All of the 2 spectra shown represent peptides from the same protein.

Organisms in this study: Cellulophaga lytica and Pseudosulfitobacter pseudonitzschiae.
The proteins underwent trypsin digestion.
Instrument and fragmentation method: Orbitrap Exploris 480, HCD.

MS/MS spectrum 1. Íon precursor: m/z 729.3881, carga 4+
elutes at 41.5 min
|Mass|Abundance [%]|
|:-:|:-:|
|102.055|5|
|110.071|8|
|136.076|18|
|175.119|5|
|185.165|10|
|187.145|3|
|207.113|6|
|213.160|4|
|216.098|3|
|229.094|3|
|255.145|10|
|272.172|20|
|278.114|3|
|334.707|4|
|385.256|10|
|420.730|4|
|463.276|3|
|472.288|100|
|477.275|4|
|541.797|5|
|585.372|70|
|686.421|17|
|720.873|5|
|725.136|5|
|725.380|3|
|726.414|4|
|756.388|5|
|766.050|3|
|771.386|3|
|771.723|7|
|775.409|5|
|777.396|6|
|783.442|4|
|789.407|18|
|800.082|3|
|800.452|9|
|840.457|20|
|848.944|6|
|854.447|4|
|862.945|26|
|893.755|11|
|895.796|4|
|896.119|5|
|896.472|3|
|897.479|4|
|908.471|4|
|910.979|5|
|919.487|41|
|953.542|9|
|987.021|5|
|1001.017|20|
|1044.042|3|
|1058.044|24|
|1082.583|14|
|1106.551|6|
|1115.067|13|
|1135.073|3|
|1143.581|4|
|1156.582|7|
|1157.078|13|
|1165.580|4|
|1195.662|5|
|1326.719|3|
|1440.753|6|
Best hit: VILRDENLELMNHFLYNNTLSIPR
Confidence: very strong
Annotated peaks: immonium E = 102.055, immonium H = 110.071, immonium Y = 136.076, y1 = 175.119, a2 = 185.165, b2 = 213.160, int(NT) = 216.098, int(NN) = 229.094, y2-17 = 255.145, y2 = 272.172, int(YN) = 278.114, y6-18^2+ = 334.707, y3 = 385.256, b7^2+ = 420.730, y4 = 472.288, b8^2+ = 477.275, b9^2+ = 541.797, y5 = 585.372, y6 = 686.421, b12^2+ = 720.873, p-17^4+ = 725.136, b6 = 726.414, b19^3+ = 777.396, y7-17 = 783.442, b13^2+ = 789.407, b7 = 840.457, b14^2+ = 862.945, y8-17 = 897.479, y15-17^2+ = 908.471, b15-17^2+ = 910.979, b15^2+ = 919.487, b8 = 953.542, b16^2+ = 1001.017, b17^2+ = 1058.044, b9 = 1082.583, b18-17^2+ = 1106.551, b18^2+ = 1115.067, b19-18^2+ = 1156.582, b19-17^2+ = 1157.078, b19^2+ = 1165.580, b10 = 1195.662, b11 = 1326.719, b12 = 1440.753

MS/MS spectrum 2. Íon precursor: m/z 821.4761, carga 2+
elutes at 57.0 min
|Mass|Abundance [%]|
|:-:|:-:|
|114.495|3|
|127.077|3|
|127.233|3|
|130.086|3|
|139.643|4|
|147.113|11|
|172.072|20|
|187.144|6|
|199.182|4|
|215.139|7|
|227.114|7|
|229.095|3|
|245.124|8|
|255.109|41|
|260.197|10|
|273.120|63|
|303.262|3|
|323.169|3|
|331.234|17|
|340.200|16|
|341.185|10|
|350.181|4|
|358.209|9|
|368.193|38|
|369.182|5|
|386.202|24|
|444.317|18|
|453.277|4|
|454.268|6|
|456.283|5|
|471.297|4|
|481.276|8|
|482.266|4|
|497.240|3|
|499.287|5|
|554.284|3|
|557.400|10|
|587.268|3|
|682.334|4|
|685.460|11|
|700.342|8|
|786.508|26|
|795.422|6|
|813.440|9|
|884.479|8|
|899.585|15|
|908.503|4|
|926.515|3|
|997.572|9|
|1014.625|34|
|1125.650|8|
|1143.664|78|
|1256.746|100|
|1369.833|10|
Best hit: GNTIIEDLTQLLALK
Confidence: very strong
Annotated peaks: y1-17 = 130.086, y1 = 147.113, b2 = 172.072, int(TI-28) = 187.144, int(TI) = 215.139, a3 = 245.124, b3-18 = 255.109, y2 = 260.197, b3 = 273.120, y3 = 331.234, a4 = 358.209, b4-18 = 368.193, b4-17 = 369.182, b4 = 386.202, y4 = 444.317, int(LTQL) = 456.283, b5-18 = 481.276, b5-17 = 482.266, b5 = 499.287, y5 = 557.400, y6 = 685.460, y7 = 786.508, y8 = 899.585, y9 = 1014.625, y10-18 = 1125.650, y10 = 1143.664, y11 = 1256.746, y12 = 1369.833

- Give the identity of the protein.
  Thioredoxin family protein (Celly_0898, F0RDI2, Cellulophaga lytica).

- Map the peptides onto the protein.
  VILRDENLELMNHFLYNNTLSIPR (119-142), GNTIIEDLTQLLALK (195-209).

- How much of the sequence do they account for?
  In residues: 39 of 209, or 19%.